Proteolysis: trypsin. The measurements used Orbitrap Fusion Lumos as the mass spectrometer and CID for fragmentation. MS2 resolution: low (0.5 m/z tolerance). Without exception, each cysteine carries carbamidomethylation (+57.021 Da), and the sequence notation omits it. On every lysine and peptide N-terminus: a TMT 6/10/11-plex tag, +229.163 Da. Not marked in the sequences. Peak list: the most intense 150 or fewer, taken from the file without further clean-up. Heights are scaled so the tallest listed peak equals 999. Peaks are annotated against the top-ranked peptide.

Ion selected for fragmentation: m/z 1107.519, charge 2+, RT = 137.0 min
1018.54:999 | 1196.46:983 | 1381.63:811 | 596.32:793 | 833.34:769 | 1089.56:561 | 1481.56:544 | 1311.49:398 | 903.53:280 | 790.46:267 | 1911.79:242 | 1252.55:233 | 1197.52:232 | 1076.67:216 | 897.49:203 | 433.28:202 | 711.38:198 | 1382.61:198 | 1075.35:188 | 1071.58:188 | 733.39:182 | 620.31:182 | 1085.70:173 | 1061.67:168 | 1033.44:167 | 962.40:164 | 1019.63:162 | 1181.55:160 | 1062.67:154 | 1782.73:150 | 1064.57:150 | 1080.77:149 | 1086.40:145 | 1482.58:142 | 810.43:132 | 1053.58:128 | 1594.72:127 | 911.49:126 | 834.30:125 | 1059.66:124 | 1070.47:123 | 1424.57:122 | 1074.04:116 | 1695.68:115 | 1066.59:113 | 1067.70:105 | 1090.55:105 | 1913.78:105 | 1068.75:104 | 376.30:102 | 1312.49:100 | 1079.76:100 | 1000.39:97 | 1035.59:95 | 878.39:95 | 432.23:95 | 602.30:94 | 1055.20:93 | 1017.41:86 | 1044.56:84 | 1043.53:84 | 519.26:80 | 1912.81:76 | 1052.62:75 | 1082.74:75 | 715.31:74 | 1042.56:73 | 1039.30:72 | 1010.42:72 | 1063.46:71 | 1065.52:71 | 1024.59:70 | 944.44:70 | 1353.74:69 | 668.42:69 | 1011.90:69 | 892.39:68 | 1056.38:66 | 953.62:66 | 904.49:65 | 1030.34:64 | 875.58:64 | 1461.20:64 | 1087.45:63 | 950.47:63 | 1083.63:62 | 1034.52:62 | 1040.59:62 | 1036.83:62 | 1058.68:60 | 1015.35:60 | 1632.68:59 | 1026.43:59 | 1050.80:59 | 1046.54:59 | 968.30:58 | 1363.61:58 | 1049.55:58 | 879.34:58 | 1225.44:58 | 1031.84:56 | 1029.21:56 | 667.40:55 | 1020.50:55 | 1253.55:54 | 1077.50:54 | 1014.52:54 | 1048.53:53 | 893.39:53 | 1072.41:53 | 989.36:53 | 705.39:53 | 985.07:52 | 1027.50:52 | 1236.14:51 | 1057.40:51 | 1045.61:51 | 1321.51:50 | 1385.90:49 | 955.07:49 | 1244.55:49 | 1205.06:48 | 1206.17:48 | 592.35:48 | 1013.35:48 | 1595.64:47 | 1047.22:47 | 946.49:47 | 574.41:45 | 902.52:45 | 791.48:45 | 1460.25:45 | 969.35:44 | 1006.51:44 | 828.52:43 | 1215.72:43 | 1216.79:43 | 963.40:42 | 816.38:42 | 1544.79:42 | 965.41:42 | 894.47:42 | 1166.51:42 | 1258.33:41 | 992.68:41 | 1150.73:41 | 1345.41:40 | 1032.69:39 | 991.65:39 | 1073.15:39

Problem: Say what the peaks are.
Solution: y8 = 833.34, y9 = 962.40, y10 = 1033.44, y11 = 1196.46, y12 = 1311.49, y13 = 1424.57, y14 = 1481.56, y15 = 1594.72, y16 = 1695.68, y17 = 1782.73, y18 = 1913.78, b2 = 432.23, b3 = 519.26, b4 = 620.31, b5 = 733.39, b6 = 790.46, b7 = 903.53, b8 = 1018.54, b9 = 1181.55, b10 = 1252.55, b11 = 1381.63, b16 = 1911.79, y8-NH3 = 816.38, y9-H2O = 944.44, y10-H2O = 1015.35, b4-H2O = 602.30, b5-H2O = 715.31, b11-H2O = 1363.61, a4 = 592.35, a5 = 705.39, a7 = 875.58, b6 isotope = 791.48, y8 isotope = 834.30, b7 isotope = 904.49, y9 isotope = 963.40, b8 isotope = 1019.63, y10 isotope = 1034.52, y11 isotope = 1197.52, b10 isotope = 1253.55, y12 isotope = 1312.49, b11 isotope = 1382.61, y14 isotope = 1482.58, y15 isotope = 1595.64, b16 isotope = 1912.81

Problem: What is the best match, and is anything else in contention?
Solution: {"AMSTLGIDYAEPSCADAGR": "very strong, 99%"}

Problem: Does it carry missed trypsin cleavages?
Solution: None.

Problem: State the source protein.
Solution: Guanine nucleotide-binding protein G(t) subunit alpha-2 (Gnat2, P50149), residues 87 to 105.

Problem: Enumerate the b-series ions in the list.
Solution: b2, b3, b4, b5, b6, b7, b8, b9, b10, b11 and b16.